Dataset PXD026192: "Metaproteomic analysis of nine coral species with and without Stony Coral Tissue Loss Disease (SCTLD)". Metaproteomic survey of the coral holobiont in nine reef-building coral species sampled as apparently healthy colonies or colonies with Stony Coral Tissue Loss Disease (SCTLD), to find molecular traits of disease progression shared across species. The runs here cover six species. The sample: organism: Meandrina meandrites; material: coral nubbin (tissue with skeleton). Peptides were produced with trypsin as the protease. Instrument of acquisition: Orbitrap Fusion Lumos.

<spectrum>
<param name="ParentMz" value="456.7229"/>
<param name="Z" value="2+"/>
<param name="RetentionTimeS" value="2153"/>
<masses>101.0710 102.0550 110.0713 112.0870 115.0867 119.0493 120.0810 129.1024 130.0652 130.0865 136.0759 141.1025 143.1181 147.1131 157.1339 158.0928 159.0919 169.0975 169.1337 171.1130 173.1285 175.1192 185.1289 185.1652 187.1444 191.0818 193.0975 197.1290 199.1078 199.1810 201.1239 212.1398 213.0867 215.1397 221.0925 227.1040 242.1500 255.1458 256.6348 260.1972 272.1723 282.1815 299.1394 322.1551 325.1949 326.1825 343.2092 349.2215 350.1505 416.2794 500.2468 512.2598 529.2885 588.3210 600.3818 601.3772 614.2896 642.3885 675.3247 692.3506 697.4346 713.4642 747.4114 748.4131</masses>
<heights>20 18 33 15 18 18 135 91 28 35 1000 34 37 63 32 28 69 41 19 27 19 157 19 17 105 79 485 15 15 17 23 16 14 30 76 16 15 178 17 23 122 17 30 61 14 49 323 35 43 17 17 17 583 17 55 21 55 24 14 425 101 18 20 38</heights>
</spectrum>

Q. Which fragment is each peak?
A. y1 +R (175.1192), y2 +P (272.1723), y3 +A (343.2092), y4 +W (529.2885), y5 +Y (692.3506), b2 +GY (221.0925), y1-NH3 (158.0928), y2-NH3 (255.1458), y3-NH3 (326.1825), y4-NH3 (512.2598), y4-NH3 2+ (256.6348), y5-NH3 (675.3247), a2 (193.0975), internal AP-CO (141.1025), internal AP (169.0975), internal YW-CO (322.1551), internal YW (350.1505), Imm-R-NH3 (112.0870), Imm-Y (136.0759), Imm-W (159.0919)

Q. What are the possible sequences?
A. GYYWAPR
Conf.: 99%